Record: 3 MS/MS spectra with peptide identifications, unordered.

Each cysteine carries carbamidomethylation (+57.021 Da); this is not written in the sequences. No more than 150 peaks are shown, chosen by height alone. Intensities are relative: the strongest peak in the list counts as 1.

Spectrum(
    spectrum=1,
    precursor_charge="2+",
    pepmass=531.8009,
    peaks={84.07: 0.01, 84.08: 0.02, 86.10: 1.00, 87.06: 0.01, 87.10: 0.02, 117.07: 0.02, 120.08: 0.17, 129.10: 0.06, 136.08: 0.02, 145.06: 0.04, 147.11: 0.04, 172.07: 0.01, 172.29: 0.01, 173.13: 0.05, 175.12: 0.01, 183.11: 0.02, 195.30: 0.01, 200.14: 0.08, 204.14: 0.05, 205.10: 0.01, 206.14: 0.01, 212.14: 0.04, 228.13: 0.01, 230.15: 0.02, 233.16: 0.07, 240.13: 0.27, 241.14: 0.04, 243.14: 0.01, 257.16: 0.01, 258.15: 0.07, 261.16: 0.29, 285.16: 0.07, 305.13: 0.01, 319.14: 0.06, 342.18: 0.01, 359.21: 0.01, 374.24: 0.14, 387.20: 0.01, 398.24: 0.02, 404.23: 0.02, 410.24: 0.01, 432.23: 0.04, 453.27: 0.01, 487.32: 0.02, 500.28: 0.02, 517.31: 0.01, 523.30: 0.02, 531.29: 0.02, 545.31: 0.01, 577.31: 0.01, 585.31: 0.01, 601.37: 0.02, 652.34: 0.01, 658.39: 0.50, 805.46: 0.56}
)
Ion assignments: y1 = 147.11; y2 = 204.14; y3 = 261.16; y4 = 374.24; y5 = 487.32; y6 = 601.37; y7 = 658.39; y8 = 805.46; b2 = 145.06; b3 = 258.15; y1-18 = 129.10; y3-18 = 243.14; b3-18 = 240.13; b4-18 = 387.20; a2 = 117.07; a3 = 230.15; int GN = 172.07; int NL-28 = 200.14; int FG = 205.10; int NL = 228.13; int GNL = 285.16; int FGN = 319.14; int GNLL = 398.24; int IFGN = 432.23; imm(K-17) = 84.08; imm(L/I) = 86.10; imm(N) = 87.06; imm(F) = 120.08; imm(L/I)+i = 87.10; b3-18+i = 241.14
Call: GSIFGNLLGGK
Assignment confidence: confident, 99%
Alternatives: -
Theoretical neutral mass: 1061.5869 Da

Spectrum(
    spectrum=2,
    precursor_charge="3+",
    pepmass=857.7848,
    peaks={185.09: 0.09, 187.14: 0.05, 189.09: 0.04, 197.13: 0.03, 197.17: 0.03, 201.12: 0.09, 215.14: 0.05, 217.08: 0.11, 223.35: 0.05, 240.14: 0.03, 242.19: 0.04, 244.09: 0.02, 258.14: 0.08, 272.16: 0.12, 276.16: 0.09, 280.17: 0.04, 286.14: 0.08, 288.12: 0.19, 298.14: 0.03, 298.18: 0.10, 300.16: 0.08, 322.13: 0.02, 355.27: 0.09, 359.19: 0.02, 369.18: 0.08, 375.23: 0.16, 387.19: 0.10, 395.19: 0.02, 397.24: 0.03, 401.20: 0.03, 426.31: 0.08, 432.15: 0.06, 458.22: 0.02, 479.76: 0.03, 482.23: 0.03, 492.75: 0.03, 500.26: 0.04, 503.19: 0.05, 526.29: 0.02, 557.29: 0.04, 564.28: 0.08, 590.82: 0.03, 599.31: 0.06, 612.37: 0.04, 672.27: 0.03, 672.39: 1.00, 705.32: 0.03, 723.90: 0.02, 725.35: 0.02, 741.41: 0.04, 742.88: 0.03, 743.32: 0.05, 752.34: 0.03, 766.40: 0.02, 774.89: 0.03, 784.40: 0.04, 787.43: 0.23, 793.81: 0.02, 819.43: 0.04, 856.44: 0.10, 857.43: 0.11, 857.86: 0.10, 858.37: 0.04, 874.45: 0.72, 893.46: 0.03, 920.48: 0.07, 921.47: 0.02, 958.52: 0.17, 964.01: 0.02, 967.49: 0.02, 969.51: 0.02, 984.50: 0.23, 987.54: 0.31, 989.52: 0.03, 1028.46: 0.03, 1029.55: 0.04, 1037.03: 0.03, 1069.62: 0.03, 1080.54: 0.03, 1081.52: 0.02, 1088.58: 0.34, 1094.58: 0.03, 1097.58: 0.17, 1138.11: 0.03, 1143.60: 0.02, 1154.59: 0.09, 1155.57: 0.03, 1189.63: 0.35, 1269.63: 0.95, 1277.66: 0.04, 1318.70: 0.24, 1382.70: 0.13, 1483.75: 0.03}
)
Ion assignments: y2 = 276.16; y3 = 375.23; y6 = 672.39; y7 = 787.43; y8 = 874.45; y9 = 987.54; y10 = 1088.58; y11 = 1189.63; b2 = 242.19; b3 = 355.27; b4 = 426.31; b6 = 612.37; b7 = 741.41; b9 = 984.50; b9^2 = 492.75; b10 = 1097.58; b11 = 1154.59; b12 = 1269.63; b13 = 1382.70; b14 = 1483.75; y2-18 = 258.14; y9-18 = 969.51; b6-17^2 = 298.18; b9-17 = 967.49; b10-17 = 1080.54; b15-17^2 = 784.40; int PS = 185.09; int IT-28 = 187.14; int IT-18 = 197.13; int LS = 201.12; int IT = 215.14; int DQ = 244.09; int LGD = 286.14; int GDIT = 387.19; int PSIV = 397.24
Call: KILAGEEDQLGDITTLSDPSIVEK
Assignment confidence: confident, 99%
Alternatives: -
Theoretical neutral mass: 2570.3327 Da

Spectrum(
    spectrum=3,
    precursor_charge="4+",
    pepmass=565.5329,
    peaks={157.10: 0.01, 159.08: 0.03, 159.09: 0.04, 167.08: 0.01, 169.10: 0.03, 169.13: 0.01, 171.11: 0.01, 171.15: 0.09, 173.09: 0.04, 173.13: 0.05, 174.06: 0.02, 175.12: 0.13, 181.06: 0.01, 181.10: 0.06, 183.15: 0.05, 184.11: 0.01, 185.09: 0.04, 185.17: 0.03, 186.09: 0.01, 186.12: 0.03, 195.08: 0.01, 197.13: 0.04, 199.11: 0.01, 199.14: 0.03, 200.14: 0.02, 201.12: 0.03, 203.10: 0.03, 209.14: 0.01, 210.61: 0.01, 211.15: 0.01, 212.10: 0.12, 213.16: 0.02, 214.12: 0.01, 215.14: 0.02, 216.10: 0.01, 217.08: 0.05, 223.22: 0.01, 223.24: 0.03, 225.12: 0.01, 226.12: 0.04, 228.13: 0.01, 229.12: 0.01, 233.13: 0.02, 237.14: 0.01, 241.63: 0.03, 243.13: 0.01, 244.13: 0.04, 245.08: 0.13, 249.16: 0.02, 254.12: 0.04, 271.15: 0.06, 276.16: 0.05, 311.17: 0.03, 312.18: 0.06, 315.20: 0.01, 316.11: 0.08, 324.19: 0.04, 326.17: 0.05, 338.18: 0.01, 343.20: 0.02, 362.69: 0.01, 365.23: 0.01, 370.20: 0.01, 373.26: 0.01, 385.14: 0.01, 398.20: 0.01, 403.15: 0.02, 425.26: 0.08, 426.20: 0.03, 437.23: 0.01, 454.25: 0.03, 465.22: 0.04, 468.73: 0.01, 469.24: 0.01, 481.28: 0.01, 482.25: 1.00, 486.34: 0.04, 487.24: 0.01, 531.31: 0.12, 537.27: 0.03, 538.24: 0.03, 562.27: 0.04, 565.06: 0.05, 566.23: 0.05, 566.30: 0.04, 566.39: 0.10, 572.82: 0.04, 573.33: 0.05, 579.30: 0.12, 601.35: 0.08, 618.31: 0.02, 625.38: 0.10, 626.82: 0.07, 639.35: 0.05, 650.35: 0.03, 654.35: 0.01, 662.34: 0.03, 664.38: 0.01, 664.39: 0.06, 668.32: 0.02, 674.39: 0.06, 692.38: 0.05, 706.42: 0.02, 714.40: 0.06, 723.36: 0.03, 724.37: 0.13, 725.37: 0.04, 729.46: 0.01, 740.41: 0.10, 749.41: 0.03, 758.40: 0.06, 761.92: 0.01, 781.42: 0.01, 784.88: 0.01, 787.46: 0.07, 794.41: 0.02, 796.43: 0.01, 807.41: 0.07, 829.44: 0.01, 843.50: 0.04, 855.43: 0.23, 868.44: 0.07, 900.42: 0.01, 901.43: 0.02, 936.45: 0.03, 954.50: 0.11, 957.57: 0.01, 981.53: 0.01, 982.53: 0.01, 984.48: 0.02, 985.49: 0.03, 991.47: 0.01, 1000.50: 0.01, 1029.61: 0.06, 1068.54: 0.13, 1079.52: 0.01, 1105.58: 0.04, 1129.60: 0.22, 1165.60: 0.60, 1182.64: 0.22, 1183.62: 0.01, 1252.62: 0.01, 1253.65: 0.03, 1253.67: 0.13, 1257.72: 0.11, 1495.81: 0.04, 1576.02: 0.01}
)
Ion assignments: y1 = 175.12; y2 = 312.18; y3 = 425.26; y5 = 625.38; y6 = 740.41; y7 = 855.43; y8 = 954.50; y9 = 1068.54; y10 = 1165.60; y11 = 1252.62; y11^2 = 626.82; y12^2 = 662.34; b2 = 271.15; b4 = 482.25; b4^2 = 241.63; b5 = 579.30; b6 = 692.38; b7 = 807.41; b8 = 936.45; b8^2 = 468.73; y8-17^2 = 469.24; y11-17^2 = 618.31; b2-17 = 254.12; b4-17 = 465.22; b5-17 = 562.27; b6-17^2 = 338.18; a4 = 454.25; a6 = 664.39; int SP-28 = 157.10; int AS = 159.08; int SP-18 = 167.08; int SI-28 = 173.13; int PL-28 = 183.15; int PN-28 = 184.11; int SP = 185.09; int NV-28 = 186.12; int SI = 201.12; int PL = 211.15; int PN = 212.10; int NV = 214.12; int DE-28 = 217.08; int LD = 229.12; int DE = 245.08; int PNV = 311.17; int DEA = 316.11; int PLD = 326.17; int DEAS = 403.15; int PNVD = 426.20; int PNPLD = 537.27
Call: NRPNPLDEASPNVDDSILHR
Assignment confidence: confident, 99%
Alternatives: -
Theoretical neutral mass: 2258.1040 Da

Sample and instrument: Organism: Verticillium dahliae JR2. Proteins were digested with trypsin. Acquisition was done on Q Exactive HF. The software merged each recognised isotope cluster into one peak at charge 1.